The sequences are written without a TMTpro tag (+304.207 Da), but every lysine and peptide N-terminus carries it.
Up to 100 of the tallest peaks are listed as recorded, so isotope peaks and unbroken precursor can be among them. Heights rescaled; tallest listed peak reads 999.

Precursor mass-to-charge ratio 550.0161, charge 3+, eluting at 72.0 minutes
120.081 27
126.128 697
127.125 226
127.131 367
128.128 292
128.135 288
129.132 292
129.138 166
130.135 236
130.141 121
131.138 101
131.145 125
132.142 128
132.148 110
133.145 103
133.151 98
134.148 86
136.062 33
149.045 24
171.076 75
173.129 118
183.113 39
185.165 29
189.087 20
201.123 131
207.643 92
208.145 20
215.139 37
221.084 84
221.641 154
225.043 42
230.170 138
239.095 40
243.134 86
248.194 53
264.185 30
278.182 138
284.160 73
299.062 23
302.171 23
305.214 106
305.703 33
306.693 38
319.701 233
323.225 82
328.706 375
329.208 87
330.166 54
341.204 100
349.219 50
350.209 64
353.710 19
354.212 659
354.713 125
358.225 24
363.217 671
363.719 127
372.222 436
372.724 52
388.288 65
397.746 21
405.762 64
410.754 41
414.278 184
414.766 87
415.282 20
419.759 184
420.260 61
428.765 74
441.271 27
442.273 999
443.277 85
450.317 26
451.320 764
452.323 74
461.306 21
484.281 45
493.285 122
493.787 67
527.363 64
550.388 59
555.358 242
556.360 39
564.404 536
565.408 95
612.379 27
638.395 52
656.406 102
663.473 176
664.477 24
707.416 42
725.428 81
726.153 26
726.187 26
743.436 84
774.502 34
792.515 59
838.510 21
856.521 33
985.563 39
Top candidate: HITSLEVIK
Estimated probability: 0.99
Mods: only the fixed ones
Elemental formula: C63[13C]14H132N14[15N]4O20
Intensity explained: 82%
Taxon: Mus musculus
Neutral mass: 1647.026 Da
Order taken from the database: none
Matched peaks: 126.128 reporter ion; 127.125 reporter ion; 127.131 reporter ion; 128.128 reporter ion; 128.135 reporter ion; 129.132 reporter ion; 129.138 reporter ion; 130.135 reporter ion; 130.141 reporter ion; 131.138 reporter ion; 131.145 reporter ion; 132.142 reporter ion; 132.148 reporter ion; 133.145 reporter ion; 133.151 reporter ion; 134.148 reporter ion; 171.076 internal TS-18; 173.129 internal SL-28; 183.113 internal SL-18; 189.087 internal TS; 201.123 internal SL; 215.139 internal IT; 221.641 b_1^2; 243.134 internal LE; 278.182 b_2^2; 284.160 internal ITS-18; 302.171 internal ITS; 305.214 tag ion; 319.701 b_3-18^2; 328.706 b_3^2; 329.208 b_3^2+i; 330.166 internal SLE; 363.217 b_4-18^2; 363.719 b_4-18^2+i; 372.222 b_4^2; 372.724 b_4^2+i; 414.278 a_1; 415.282 a_1+i; 419.759 b_5-18^2; 420.260 b_5-18^2+i; 428.765 b_5^2; 442.273 b_1; 443.277 b_1+i; 451.320 y_1; 452.323 y_1+i; 484.281 b_6-18^2; 493.285 b_6^2; 493.787 b_6^2+i; 527.363 a_2; 555.358 b_2; 556.360 b_2+i; 564.404 y_2; 565.408 y_2+i; 638.395 b_3-18; 656.406 b_3; 663.473 y_3; 664.477 y_3+i; 725.428 b_4-18; 743.436 b_4; 774.502 y_4-18; 792.515 y_4; 838.510 b_5-18; 856.521 b_5; 985.563 b_6

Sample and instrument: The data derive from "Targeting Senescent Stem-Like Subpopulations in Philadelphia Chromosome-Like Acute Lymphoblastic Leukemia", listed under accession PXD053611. Organism: Mus musculus. The sample: run type: fraction series; material: leukemia cells from xenograft; health: CRLF2-rearranged Ph-like B-cell acute lymphoblastic leukemia; treatment: ruxolitinib in vivo; extract: TiO2 phosphopeptide enrichment; mixed channels: ruxolitinib 0, 3, 7, 28, 56 days in two xenograft models; fraction: 9. The enzyme used for digestion was trypsin. The instrument was Q Exactive HF, and the fragmentation method was HCD.